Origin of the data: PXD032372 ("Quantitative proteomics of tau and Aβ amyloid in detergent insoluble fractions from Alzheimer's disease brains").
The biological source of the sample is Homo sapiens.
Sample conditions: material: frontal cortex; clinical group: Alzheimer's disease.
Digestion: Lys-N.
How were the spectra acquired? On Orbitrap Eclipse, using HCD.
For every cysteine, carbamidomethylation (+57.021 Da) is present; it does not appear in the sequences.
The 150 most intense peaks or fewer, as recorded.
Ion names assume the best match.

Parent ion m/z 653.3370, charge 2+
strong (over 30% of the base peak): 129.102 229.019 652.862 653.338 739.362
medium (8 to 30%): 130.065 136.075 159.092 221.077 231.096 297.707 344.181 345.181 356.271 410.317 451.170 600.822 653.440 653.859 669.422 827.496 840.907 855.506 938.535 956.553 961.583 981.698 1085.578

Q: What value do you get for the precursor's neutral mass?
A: 1304.659 Da, which is the difference m/z − 1.00728 multiplied by 2.

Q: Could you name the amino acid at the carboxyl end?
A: Serine, S.

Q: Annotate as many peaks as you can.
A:
159.092 → Imm-W
221.077 → y2
451.170 → y4
600.822 → b10++
653.338 → precursor++
669.422 → b6
855.506 → b7
938.535 → b8-H2O
956.553 → b8
1085.578 → b9

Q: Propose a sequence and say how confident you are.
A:
1. KIKDIAWTEDS (confidence 99%)